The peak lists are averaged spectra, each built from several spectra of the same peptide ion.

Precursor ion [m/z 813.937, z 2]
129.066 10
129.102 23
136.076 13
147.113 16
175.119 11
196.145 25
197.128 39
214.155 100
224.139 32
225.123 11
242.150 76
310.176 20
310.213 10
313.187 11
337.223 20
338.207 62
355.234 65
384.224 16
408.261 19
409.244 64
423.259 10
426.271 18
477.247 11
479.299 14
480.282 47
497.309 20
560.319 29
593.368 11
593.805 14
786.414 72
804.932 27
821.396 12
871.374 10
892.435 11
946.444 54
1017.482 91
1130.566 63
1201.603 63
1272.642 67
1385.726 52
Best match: QLLAALAC[+57.0215]PEHLYK (confidence 99%)
Modified residues: carbamidomethylation on C8
Explained intensity: 88%
Bonds covered: 11 of 13
Protein: NH(3)-dependent NAD(+) synthetase (nadE, P18843)
Species: Escherichia coli
Residues whose order the peaks leave open: Q1-L2, P9-E10
Fragment assignments: 214.16 is a2, 1017.48 is y8, 242.15 is b2, 786.41 is y6, 1272.64 is y11, 355.23 is b3, 409.24 is b4-NH3, 1130.57 is y9, 1201.60 is y10, 338.21 is b3-NH3, 946.44 is y7, 1385.73 is y12, 480.28 is b5-NH3, 224.14 is b2-H2O, 560.32 is y4, 804.93 is precursor-H2O++, 129.10 is y1-H2O, 310.18 is y2, 337.22 is b3-H2O, 497.31 is b5, 408.26 is b4-H2O, 426.27 is b4, 147.11 is y1, 479.30 is b5-H2O, 593.81 is b11-H2O++, 136.08 is immonium Y, 477.25 is internal-PEHL, 593.37 is b6-NH3, 225.12 is b2-NH3, 423.26 is y3

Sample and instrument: The sample was obtained from Escherichia coli. MS2 fragmentation method: HCD.